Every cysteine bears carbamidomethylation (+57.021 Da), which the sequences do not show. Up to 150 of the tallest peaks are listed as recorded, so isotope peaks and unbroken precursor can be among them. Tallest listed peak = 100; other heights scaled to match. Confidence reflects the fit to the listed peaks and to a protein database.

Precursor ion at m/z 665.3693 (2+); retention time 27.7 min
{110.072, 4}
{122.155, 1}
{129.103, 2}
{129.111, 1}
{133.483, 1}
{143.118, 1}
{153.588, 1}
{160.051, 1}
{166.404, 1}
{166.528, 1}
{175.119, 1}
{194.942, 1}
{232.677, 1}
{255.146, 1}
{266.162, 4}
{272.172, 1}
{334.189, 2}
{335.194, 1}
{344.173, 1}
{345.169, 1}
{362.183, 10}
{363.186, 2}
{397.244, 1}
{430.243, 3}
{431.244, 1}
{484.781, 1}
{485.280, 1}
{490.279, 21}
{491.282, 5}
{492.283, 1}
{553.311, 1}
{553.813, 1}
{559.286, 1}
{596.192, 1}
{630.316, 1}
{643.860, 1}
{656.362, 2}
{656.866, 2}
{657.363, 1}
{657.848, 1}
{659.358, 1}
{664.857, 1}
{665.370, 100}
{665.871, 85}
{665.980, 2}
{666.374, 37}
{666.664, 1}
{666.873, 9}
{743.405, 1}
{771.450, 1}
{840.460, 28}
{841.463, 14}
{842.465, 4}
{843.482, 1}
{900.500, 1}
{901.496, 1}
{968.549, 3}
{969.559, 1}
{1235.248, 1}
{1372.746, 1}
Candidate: (pyro)-QLHKPLAEGTPR [almost certain, 99%]
PTMs: cyclisation to pyroglutamate on the N-terminus; Formula: C59H96N18O17; Calculated monoisotopic mass: 1328.7201 Da; Matched intensity: 96%; Cleavages seen: 9 of 11
Labelled peaks:
* 110.072 = imm. H
* 175.119 = y1
* 255.146 = y2-NH3
* 266.162 = int HK
* 272.172 = y2
* 334.189 = a3
* 335.194 = a3 M+1
* 344.173 = b3-H2O
* 362.183 = b3
* 363.186 = b3 M+1
* 430.243 = y4
* 431.244 = y4 M+1
* 484.781 = y9^2
* 485.280 = y9^2 M+1
* 490.279 = b4
* 491.282 = b4 M+1
* 492.283 = b4 M+2
* 553.311 = y10^2
* 553.813 = y10^2 M+1
* 559.286 = y5
* 630.316 = y6
* 656.362 = p-H2O^2
* 656.866 = p-H2O^2 M+1
* 657.363 = p-H2O^2 M+2
* 665.370 = p^2
* 665.871 = p^2 M+1
* 666.374 = p^2 M+2
* 666.873 = p^2 M+3
* 743.405 = y7
* 771.450 = b7
* 840.460 = y8
* 841.463 = y8 M+1
* 842.465 = y8 M+2
* 900.500 = b8
* 901.496 = b8 M+1
* 968.549 = y9
* 969.559 = y9 M+1

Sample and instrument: Biological source: Homo sapiens. Fragmentation used: HCD.